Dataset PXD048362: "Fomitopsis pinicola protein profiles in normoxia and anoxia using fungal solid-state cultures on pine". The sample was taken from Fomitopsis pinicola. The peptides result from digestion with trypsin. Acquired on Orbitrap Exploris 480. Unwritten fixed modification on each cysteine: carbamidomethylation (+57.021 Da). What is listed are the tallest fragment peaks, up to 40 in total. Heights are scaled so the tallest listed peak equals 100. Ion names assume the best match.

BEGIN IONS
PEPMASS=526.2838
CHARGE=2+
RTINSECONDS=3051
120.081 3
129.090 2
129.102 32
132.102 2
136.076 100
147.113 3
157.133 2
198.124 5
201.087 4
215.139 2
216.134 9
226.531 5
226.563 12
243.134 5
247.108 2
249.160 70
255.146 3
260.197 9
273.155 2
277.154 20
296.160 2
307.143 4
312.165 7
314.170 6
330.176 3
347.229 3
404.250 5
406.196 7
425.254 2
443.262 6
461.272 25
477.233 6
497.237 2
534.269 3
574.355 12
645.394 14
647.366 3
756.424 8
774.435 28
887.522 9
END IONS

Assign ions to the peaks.
147.113 y1 | 307.143 y2 | 534.269 y4 | 647.366 y5 | 129.102 y1-H2O | 136.076 Imm-Y

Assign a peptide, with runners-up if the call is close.
QYLLNICK
Certainty: 98%
Probably co-isolated: YLEAIGGSKL (2+), giving 132.102 y1 | 260.197 y2 | 277.154 b2 | 347.229 y3 | 404.250 y4 | 406.196 b3 | 461.272 y5 | 477.233 b4 | 574.355 y6 | 645.394 y7 | 774.435 y8 | 887.522 y9